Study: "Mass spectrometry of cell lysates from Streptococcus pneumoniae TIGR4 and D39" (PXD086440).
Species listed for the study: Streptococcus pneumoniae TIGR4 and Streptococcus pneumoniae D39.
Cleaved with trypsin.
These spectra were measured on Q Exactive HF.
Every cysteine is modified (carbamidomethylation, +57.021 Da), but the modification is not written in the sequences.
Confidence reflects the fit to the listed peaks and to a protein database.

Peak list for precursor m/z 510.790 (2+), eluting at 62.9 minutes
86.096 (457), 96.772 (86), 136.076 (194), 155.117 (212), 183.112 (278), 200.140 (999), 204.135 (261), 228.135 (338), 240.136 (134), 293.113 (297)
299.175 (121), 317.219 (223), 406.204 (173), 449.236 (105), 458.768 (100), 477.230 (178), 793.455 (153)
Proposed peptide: NLALYEIGK (0.99)
Modifications: none
Calculated mass: 1019.5651 Da
Intensity explained: 71%
Bonds covered: 4 of 8
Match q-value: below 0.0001
Source protein: Phenylalanine--tRNA ligase beta subunit (pheT, Q97S34)
Observed mass: 1019.565 Da
Peak identities: y2 at 204.135, y3 at 317.219, y7 at 793.455, b2 at 228.135, b3 at 299.175, a2 at 200.140, int. YE at 293.113, immonium L/I at 86.096, immonium Y at 136.076